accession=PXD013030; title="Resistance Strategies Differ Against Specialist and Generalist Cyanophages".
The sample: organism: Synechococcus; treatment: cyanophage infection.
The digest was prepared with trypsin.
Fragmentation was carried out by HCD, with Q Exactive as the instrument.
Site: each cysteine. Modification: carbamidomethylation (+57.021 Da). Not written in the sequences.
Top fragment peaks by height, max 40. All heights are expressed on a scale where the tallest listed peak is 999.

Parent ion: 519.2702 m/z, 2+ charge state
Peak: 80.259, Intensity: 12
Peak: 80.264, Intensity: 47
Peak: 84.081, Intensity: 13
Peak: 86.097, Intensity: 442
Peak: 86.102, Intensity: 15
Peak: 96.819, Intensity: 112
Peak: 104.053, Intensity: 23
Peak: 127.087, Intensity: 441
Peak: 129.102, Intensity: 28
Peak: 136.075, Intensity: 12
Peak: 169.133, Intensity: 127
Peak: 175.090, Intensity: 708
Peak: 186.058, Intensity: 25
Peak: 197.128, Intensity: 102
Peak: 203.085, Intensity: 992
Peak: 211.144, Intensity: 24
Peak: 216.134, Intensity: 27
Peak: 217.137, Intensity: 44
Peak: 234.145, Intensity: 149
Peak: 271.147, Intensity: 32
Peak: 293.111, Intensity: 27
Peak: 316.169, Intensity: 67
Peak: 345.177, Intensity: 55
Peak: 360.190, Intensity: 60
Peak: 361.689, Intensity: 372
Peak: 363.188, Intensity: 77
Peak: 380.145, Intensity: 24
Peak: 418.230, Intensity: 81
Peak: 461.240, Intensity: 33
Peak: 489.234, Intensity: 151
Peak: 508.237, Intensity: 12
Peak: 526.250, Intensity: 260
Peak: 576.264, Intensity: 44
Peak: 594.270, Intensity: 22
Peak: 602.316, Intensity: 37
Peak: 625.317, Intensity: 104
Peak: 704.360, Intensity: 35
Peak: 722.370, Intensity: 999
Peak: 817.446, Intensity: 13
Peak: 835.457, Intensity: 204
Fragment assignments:
  234.145 y2 +SK
  363.188 y3 +E
  526.250 y4 +Y
  625.317 y5 +V
  722.370 y6 +P
  361.689 y6^2
  835.457 y7 +L
  418.230 y7^2
  203.085 b2 +AM
  316.169 b3 +L
  129.102 y1-18
  216.134 y2-18
  345.177 y3-18
  508.237 y4-18
  704.360 y6-18
  817.446 y7-18
  175.090 a2
  169.133 int PV-28
  197.128 int PV
  211.144 int LP
  293.111 int YE
  360.190 int PVY
  380.145 int YES
  489.234 int PVYE
  576.264 int PVYES
  84.081 imm K-17
  86.097 imm L/I
  104.053 imm M
  136.075 imm Y
Call: AMLPVYESK, probability 0.99
Modified residues: none
Mass error: -0.5 ppm
Explained intensity: 86%
Cleavages seen: 6 of 8
Measured neutral mass: 1036.526 Da